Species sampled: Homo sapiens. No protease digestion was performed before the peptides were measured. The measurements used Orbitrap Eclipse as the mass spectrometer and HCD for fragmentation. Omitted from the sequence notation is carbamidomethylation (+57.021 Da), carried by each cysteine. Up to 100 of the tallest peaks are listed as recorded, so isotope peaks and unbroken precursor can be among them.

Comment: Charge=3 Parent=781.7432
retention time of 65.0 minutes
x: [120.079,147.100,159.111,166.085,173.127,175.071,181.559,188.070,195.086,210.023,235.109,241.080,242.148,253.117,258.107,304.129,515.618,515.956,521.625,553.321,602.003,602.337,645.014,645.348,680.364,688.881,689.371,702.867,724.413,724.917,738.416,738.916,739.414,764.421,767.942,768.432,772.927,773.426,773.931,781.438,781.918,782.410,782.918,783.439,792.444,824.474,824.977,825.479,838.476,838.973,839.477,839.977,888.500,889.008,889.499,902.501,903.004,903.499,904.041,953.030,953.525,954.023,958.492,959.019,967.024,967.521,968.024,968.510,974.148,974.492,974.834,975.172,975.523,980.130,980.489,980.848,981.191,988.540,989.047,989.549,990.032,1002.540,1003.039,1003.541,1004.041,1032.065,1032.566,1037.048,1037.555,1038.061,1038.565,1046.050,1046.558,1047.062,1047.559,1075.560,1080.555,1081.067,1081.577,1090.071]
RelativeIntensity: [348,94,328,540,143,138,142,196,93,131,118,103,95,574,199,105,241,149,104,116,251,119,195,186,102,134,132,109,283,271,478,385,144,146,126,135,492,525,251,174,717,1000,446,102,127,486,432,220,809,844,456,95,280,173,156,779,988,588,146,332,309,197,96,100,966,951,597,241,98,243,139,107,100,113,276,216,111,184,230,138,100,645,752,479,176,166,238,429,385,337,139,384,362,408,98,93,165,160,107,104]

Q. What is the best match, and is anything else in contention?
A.
* GHRQLSLPRFPSVSLQEASSF - 0.99

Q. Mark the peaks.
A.
120.079 imm(F)
166.085 y1
175.071 SS internal
195.086 b2
235.109 y2-H2O
242.148 QL internal
253.117 y2
258.107 QE internal
680.364 b12-NH3 2+
688.881 b12 2+
738.416 b13 2+
738.916 b13 2+ 13C
739.414 b13 2+ 13C2
772.927 b14-H2O 2+
773.426 b14-NH3 2+
773.931 b14-NH3 2+ 13C
792.444 b7
838.476 b15 2+
838.973 b15 2+ 13C
839.477 b15 2+ 13C2
839.977 b15 2+ 13C3
902.501 b16 2+
903.004 b16 2+ 13C
903.499 b16 2+ 13C2
958.492 b17-NH3 2+
967.024 b17 2+
967.521 b17 2+ 13C
968.024 b17 2+ 13C2
1002.540 b18 2+
1003.039 b18 2+ 13C
1003.541 b18 2+ 13C2
1004.041 b18 2+ 13C3
1037.048 b19-H2O 2+
1037.555 b19-H2O 2+ 13C
1038.061 b19-H2O 2+ 13C2
1038.565 b19-H2O 2+ 13C3
1046.050 b19 2+
1046.558 b19 2+ 13C
1047.062 b19 2+ 13C2
1047.559 b19 2+ 13C3
1080.555 b20-H2O 2+

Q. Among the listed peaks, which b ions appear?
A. b2, b7, b12, b13, b15, b16, b17, b18 and b19.

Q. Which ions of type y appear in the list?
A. y1 and y2.